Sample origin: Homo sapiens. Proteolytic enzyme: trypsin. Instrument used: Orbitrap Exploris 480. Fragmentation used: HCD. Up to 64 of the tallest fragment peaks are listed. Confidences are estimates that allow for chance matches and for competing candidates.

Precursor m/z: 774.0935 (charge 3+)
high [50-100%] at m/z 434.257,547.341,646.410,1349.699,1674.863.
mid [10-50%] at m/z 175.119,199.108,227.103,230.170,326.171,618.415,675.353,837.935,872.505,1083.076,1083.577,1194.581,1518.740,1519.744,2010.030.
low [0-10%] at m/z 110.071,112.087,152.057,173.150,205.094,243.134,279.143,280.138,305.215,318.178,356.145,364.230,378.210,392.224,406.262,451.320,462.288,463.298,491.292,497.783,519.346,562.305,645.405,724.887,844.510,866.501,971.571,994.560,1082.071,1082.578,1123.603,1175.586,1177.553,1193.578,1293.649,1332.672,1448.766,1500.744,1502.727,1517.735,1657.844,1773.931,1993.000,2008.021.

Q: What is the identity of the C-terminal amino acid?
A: R = arginine.

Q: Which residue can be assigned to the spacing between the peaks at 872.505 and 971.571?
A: A difference of 99.066 is observed; it matches valine (V), residue mass 99.068.

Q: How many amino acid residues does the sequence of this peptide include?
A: Peptide length = 15 residues.

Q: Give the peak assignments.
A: 175.119 y1, 866.501 y5, 994.560 y6, 497.783 y6++, 1123.603 y7, 562.305 y7++, 1349.699 y9, 675.353 y9++, 1448.766 y10, 724.887 y10++, 1674.863 y12, 837.935 y12++, 1773.931 y13, 434.257 b1, 547.341 b2, 646.410 b3, 872.505 b5, 971.571 b6, 1332.672 y9-NH3, 1657.844 y12-NH3, 406.262 a1, 519.346 a2, 618.415 a3, 844.510 a5, 199.108 internal PE-CO, 227.103 internal PE, 326.171 internal VPE, 356.145 internal PEE, 112.087 R-NH3 immonium, 305.215 whole tag

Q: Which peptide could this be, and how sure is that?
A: (+304.21)-ELVPEVPEEQGSK(+304.21)DR (very high, 99%)